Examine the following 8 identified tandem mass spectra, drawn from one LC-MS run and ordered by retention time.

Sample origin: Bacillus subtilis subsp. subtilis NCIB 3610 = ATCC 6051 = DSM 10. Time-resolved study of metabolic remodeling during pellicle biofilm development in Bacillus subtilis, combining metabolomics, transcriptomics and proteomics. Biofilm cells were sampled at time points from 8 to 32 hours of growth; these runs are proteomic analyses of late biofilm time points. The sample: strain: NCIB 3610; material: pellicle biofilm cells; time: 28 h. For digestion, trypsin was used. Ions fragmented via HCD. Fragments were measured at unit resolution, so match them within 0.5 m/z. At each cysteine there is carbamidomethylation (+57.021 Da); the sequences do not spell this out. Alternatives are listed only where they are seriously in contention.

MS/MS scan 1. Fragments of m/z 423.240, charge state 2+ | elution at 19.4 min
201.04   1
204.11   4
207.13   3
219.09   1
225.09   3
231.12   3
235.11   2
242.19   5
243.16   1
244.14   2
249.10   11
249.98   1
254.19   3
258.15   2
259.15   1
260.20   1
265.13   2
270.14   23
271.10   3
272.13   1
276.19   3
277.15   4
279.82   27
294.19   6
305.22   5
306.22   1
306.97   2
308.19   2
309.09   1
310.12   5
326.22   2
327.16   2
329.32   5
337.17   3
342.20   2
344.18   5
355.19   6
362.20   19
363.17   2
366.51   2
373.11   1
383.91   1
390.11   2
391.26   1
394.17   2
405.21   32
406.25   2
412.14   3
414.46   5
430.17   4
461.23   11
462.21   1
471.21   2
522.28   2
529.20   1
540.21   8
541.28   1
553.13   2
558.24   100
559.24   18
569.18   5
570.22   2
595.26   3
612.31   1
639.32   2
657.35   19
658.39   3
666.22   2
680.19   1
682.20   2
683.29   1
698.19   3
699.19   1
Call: STVPVGTGK (confident, 99%)
Modifications: none
Neutral mass: 844.465 Da
Annotation: 204.11: y2; 270.14: b3-H2O; 279.82: y6^2; 305.22: y3; 344.18: y4-H2O; 362.20: y4; 363.17: y4 M+1; 461.23: y5; 462.21: y5 M+1; 540.21: y6-H2O; 558.24: y6; 559.24: y6 M+1; 657.35: y7; 658.39: y7 M+1

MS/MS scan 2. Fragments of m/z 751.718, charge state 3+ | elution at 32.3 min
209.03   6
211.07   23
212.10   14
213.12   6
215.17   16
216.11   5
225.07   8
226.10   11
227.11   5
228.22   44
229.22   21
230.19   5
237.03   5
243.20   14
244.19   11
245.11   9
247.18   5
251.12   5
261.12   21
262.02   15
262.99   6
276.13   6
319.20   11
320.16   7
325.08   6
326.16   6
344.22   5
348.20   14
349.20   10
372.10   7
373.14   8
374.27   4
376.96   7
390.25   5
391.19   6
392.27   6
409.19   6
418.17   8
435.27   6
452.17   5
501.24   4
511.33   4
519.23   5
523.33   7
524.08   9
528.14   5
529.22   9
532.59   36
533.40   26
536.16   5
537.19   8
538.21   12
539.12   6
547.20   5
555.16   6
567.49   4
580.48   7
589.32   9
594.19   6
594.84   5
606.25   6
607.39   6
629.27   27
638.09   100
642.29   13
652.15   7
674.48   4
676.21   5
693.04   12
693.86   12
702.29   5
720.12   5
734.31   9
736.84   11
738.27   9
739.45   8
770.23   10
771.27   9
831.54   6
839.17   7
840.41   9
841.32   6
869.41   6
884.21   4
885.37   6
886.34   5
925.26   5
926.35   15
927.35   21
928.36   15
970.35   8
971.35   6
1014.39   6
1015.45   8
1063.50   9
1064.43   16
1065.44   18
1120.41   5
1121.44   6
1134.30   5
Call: LETTFKEDGVYTVQSHVTAK (confident, 99%)
Modifications: none
Neutral mass: 2252.132 Da
Annotation: 215.17: a2; 243.20: b2; 319.20: y3; 344.22: b3; 418.17: y4; 567.49: y10^2; 642.29: y6 or b11^2; 693.04: b12^2; 770.23: y7; 869.41: y8; 1120.41: b10

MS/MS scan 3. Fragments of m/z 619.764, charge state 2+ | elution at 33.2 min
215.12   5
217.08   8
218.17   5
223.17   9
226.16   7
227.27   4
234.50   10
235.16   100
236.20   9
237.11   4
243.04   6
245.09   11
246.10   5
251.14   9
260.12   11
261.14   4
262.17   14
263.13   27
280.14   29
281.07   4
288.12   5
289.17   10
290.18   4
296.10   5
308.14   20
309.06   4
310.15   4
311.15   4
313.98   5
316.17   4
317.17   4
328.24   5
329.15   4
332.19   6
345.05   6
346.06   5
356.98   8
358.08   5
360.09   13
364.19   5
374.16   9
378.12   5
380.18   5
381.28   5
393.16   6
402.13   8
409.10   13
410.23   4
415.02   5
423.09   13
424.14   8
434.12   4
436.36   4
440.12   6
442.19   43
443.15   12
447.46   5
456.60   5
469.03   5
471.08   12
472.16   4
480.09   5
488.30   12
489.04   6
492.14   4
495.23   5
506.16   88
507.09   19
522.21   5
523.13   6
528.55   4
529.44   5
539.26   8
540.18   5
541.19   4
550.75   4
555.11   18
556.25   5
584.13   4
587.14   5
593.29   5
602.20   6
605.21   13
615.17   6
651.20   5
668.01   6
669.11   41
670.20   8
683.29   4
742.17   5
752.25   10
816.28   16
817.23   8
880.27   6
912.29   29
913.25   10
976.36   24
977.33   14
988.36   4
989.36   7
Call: YVCFYPM[Oxidation]DK (confident, 99%)
Modifications: oxidation on M7
Neutral mass: 1237.513 Da
Annotation: 235.16: a2; 245.09: b2-H2O or y2-NH3; 262.17: y2; 263.13: b2; 409.10: y3; 410.23: y3 M+1; 423.09: b3; 506.16: y4; 507.09: y4 M+1; 651.20: y5-H2O; 669.11: y5; 670.20: y5 M+1; 816.28: y6; 817.23: y6 M+1; 976.36: y7; 977.33: b7

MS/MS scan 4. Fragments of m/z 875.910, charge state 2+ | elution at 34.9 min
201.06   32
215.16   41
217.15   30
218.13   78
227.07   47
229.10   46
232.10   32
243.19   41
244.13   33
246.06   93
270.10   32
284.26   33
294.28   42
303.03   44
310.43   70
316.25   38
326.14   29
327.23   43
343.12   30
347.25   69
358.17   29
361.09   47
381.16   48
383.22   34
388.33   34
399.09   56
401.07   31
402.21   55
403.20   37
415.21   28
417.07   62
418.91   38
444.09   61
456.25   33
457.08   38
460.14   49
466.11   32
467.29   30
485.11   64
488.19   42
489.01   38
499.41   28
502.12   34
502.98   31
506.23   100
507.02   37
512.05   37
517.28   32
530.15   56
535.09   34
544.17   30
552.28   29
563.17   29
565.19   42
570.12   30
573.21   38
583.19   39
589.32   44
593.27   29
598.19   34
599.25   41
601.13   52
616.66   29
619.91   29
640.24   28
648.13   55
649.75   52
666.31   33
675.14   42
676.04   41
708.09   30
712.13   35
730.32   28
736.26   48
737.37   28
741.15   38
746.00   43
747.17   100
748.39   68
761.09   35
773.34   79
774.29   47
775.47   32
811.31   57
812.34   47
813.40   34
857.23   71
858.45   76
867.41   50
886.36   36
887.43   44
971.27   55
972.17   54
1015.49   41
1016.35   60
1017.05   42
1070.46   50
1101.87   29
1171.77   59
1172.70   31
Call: NMGNYTVTYNSPVYK (fairly confident, 90%)
Modifications: none
Neutral mass: 1749.805 Da
Annotation: 218.13: a2; 246.06: b2; 303.03: b3; 399.09: b4-H2O; 417.07: b4; 488.19: y4-H2O; 506.23: y4; 552.28: a5; 563.17: b5-NH3; 593.27: y5; 1070.46: y9

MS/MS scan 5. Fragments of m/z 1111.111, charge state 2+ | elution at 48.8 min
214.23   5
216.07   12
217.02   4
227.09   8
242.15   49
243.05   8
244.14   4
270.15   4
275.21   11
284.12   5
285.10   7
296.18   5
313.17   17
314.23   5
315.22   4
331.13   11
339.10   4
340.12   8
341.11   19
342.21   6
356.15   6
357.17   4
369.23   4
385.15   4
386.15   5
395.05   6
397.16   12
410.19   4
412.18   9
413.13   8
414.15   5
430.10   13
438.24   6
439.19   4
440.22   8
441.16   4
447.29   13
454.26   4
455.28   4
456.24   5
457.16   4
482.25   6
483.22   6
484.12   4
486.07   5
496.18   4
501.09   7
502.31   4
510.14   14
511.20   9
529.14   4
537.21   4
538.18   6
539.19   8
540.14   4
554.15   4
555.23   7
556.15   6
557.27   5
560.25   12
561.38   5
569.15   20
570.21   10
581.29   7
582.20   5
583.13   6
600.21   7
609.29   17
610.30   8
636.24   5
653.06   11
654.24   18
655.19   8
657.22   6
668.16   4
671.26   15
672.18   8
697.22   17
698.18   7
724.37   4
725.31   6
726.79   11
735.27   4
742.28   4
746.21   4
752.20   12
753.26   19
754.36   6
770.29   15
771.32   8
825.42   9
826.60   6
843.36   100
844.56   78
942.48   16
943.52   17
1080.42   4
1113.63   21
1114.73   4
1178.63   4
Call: GLAVNTDVPEIGIVPGELGDKK (confident, 99%)
Modifications: none
Neutral mass: 2220.207 Da
Annotation: 242.15: b3; 275.21: y2; 313.17: a4; 341.11: b4; 430.10: y4-NH3; 438.24: b5-NH3; 447.29: y4; 538.18: b6-H2O; 539.19: b6-NH3; 540.14: b6-NH3 M+1; 560.25: y5; 561.38: y5 M+1; 654.24: b7-NH3; 655.19: b7-NH3 M+1; 671.26: b7; 672.18: b7 M+1; 726.79: y14^2; 742.28: a8; 753.26: b8-NH3; 754.36: b8-NH3 M+1; 770.29: b8; 771.32: b8 M+1; 825.42: y8-H2O; 826.60: y8-H2O M+1; 843.36: y8; 942.48: y9

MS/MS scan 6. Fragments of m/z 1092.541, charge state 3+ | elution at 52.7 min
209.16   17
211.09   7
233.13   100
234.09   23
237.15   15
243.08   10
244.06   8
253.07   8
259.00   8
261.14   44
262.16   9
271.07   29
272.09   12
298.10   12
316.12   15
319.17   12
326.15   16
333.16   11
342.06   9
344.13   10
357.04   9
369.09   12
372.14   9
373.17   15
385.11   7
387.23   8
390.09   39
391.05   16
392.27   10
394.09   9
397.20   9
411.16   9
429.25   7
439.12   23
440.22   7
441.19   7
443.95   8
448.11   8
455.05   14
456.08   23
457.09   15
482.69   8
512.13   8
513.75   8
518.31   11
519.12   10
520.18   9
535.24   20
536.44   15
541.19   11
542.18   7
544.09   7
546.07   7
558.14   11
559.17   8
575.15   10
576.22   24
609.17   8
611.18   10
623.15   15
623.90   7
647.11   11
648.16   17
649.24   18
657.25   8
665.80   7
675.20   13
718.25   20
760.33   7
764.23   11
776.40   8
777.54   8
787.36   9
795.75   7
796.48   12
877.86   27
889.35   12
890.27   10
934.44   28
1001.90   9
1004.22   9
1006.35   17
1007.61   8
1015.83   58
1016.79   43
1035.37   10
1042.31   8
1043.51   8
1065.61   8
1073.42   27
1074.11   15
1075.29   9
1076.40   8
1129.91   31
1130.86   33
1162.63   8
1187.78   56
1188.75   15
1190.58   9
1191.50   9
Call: M[Oxidation]IEEGVLDDIDYLYGVHVRPIQETQNGR (confident, 99%)
Modifications: oxidation on M1
Neutral mass: 3274.601 Da
Annotation: 233.13: a2; 243.08: b2-H2O; 261.14: b2; 372.14: b3-H2O; 390.09: b3; 575.15: y5; 576.22: b5; 657.25: b6-H2O; 675.20: b6; 1015.83: y17^2 or b26^3; 1073.42: y18^2; 1129.91: y19^2

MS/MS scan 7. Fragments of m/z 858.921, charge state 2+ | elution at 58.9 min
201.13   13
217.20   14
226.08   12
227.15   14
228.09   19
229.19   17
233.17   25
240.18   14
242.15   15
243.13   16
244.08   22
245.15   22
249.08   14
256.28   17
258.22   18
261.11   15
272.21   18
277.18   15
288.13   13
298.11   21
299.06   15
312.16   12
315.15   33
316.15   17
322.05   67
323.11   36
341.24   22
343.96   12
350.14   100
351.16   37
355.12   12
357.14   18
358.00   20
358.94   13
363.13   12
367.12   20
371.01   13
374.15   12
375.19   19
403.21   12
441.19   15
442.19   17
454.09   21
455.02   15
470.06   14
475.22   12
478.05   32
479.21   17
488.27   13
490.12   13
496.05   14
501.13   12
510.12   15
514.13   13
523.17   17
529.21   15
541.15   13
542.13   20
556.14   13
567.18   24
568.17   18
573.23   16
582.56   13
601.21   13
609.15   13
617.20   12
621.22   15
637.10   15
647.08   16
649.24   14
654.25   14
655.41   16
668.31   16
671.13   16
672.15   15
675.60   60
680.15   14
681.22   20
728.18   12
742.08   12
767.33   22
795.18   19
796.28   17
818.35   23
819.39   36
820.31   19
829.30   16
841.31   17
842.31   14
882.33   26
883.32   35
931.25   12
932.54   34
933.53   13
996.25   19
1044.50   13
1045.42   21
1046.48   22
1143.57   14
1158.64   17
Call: YWQPFLSDLGFSEK (confident, 99%)
Modifications: none
Neutral mass: 1715.827 Da
Annotation: 322.05: a2; 350.14: b2; 363.13: y3; 478.05: b3; 510.12: y4; 567.18: y5; 680.15: y6; 795.18: y7; 818.35: b6-NH3; 882.33: y8

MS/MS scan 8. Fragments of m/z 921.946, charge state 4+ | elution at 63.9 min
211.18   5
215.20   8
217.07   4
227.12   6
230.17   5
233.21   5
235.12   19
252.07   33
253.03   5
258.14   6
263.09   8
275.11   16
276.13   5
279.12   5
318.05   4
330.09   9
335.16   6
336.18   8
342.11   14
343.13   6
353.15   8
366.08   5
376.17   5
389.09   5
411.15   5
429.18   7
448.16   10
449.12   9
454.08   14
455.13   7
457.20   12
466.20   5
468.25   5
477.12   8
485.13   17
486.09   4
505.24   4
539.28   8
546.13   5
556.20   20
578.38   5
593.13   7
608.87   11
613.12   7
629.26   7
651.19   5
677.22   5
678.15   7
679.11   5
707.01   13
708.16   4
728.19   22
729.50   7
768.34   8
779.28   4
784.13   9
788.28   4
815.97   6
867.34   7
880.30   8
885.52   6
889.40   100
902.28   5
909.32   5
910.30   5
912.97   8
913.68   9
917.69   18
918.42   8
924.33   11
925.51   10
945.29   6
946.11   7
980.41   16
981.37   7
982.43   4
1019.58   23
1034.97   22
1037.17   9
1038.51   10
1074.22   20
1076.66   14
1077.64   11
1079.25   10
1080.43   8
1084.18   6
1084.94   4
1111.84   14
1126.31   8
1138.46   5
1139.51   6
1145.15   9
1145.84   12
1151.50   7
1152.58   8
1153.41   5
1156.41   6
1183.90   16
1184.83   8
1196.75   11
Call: CNPLAGDPEDSYDVDFIPIGTGKNEIVTFMLEK (confident, 99%)
Modifications: only the fixed ones
Neutral mass: 3683.755 Da
Annotation: 275.11: b2; 389.09: y3; 485.13: b4; 486.09: b4 M+1; 556.20: b5; 613.12: b6; 728.19: b7; 768.34: y6; 867.34: y7; 889.40: y16^2 or b16-H2O^2; 917.69: p-H2O^4; 980.41: y8; 981.37: y8 M+1; 1076.66: y19^2; 1156.41: b11; 1183.90: y21^2